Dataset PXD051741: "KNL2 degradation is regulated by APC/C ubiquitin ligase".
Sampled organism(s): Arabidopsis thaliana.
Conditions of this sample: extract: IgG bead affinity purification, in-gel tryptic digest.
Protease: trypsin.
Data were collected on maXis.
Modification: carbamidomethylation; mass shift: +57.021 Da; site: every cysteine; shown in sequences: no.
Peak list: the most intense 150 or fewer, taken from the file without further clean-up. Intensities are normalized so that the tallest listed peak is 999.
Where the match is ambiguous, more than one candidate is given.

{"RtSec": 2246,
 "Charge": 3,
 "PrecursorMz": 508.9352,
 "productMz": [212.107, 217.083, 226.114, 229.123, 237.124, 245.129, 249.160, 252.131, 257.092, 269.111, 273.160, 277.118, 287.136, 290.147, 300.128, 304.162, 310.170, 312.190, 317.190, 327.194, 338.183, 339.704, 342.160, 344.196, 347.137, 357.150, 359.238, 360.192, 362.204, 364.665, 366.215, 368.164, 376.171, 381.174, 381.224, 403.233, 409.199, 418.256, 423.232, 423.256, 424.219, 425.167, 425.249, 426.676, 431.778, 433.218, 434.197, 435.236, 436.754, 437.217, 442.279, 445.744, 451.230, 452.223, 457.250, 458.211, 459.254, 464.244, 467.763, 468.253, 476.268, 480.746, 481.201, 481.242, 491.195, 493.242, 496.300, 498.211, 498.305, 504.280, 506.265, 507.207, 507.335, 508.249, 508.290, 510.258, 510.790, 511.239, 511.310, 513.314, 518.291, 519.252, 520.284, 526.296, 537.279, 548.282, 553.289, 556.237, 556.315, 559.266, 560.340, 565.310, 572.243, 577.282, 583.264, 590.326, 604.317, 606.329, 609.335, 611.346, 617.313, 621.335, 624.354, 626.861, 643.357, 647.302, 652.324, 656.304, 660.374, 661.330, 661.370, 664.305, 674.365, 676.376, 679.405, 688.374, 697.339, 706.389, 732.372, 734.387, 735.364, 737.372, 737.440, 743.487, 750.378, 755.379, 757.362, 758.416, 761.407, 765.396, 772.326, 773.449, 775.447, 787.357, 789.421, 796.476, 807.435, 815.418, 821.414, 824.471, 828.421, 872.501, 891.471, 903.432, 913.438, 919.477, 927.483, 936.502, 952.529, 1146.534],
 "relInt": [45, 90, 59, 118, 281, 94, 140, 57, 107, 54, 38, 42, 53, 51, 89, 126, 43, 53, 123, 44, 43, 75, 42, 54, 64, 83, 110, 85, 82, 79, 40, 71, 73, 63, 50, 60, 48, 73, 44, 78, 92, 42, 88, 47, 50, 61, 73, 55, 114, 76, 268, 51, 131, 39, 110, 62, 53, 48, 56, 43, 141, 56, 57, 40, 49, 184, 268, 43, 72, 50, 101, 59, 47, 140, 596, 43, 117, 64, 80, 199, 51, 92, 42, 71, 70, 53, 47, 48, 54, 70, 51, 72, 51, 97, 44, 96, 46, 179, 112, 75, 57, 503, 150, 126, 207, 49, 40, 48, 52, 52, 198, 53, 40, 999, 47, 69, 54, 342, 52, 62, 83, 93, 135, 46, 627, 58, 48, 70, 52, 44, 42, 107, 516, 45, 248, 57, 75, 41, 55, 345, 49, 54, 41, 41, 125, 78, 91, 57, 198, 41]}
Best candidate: WSEAVQSLQHAIR
Estimated probability: 90%
Not ruled out: n/a
Formula: C67H105N21O20; Monoisotopic mass: 1523.7845 Da; Mass error: -0.5 ppm; Intensity explained: 9%; Bonds covered: 7 of 12; Measured neutral mass: 1523.784 Da; Order taken from the database: W1-A4, A11-R13
Fragment matches: 359.238 (y3); 467.763 (y8-H2O++); 468.253 (y8-NH3++); 496.300 (y4); 526.296 (y9++); 624.354 (y5); 737.440 (y6); 824.471 (y7); 952.529 (y8)